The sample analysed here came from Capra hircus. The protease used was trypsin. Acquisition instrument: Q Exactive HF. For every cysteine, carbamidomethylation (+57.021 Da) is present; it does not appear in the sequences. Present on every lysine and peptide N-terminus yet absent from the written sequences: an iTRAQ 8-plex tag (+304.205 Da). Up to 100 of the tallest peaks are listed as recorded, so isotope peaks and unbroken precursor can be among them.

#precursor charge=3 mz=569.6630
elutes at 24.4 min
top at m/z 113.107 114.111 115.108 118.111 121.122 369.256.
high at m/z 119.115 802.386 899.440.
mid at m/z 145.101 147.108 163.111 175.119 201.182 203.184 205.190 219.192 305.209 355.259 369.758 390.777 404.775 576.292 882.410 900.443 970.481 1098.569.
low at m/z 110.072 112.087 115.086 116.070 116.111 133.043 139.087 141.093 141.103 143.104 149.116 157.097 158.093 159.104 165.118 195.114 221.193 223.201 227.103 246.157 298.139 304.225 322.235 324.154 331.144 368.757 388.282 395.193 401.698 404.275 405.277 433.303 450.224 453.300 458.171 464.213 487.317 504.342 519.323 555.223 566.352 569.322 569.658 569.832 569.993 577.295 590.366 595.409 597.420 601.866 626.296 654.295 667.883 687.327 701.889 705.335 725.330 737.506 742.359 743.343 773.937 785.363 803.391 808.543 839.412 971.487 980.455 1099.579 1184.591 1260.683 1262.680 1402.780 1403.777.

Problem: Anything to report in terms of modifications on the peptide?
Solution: None to report.

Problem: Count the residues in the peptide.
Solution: Length: 10 residues.

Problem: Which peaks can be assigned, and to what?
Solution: 175.119 y1 +R, 246.157 y2 +A, 576.292 y5 +ACV, 705.335 y6 +E, 802.386 y7 +P, 401.698 y7^2+, 899.440 y8 +P, 450.224 y8^2+, 970.481 y9 +A, 737.506 b1 +K, 369.256 b1^2+, 808.543 b2 +A, 404.775 b2^2+, 453.300 b3^2+ +P, 566.352 b5^2+ +PE, 601.866 b6^2+ +A, 158.093 y1-17, 687.327 y6-18, 785.363 y7-17, 882.410 y8-17, 195.114 int PP, 227.103 int PE, 298.139 int PEA, 324.154 int PPE, 331.144 int ACV, 395.193 int APPE, 458.171 int PEAC, 555.223 int PPEAC, 654.295 int PPEACV, 112.087 immonium R-17, 133.043 immonium C(cam), 113.107 tag reporter, 114.111 tag reporter, 115.108 tag reporter, 116.111 tag reporter, 118.111 tag reporter, 119.115 tag reporter, 121.122 tag reporter, 369.758 b1^2+ isotope, 405.277 b2^2+ isotope, 577.295 y5 isotope, 803.391 y7 isotope, 900.443 y8 isotope, 971.487 y9 isotope

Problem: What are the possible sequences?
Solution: KAPPEACVAR (99%)

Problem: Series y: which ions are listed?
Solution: y1, y2, y5, y6, y7, y8 and y9.

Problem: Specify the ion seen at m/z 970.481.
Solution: m/z 970.481 is identified as y9, representing the last 9 residues (APPEACVAR), charge 1+.

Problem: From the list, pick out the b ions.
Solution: b1, b2, b3, b5 and b6.